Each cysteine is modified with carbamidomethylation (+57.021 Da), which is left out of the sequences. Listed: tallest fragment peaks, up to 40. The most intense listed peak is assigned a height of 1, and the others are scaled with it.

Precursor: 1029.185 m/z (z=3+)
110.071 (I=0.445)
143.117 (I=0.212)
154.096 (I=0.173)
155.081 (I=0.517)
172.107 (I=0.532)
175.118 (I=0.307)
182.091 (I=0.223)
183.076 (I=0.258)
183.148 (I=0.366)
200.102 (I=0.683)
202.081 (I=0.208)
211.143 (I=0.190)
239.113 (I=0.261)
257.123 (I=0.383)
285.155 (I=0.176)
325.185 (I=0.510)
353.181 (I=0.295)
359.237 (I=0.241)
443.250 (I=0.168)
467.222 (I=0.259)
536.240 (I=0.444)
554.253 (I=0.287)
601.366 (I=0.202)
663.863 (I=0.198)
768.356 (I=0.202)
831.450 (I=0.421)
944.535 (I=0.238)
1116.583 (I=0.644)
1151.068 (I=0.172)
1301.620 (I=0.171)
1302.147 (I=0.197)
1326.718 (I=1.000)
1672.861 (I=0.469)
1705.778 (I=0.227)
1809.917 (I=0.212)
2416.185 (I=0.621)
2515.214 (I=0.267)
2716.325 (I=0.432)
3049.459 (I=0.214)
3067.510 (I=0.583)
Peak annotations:
175.118	y1
359.237	y3
601.366	y5
831.450	y7
944.535	y8
1116.583	y10
1326.718	y12
663.863	y12 2+
1672.861	y16
1809.917	y17
2416.185	y22
2716.325	y25
200.102	b2
257.123	b3
182.091	b2-H2O
183.076	b2-NH3
239.113	b3-H2O
353.181	b4-NH3
467.222	b5-NH3
554.253	b6-NH3
172.107	a2
183.148	internal PI-CO
202.081	internal NS
211.143	internal PI
285.155	internal GLN
110.071	imm. H
First choice: QAGLNSVDYINTHGTSTPIGDITELEAIR
Certainty: 0.99
Mods: none; Formula: C132H213N37O48; Calculated monoisotopic mass: 3084.5364 Da; Matched intensity: 70%; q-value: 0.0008; Neutral mass: 3084.533 Da; Stretches of unproven order: Q1-A2, N5-V7, D8-T12, G14-T17, P18-I19, G20-D21, T23-E24, L25-E26, A27-I28

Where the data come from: The proteins had been digested by trypsin. Acquisition instrument: Q Exactive. Fragment peaks have been charge-reduced to 1+ wherever their charge could be determined.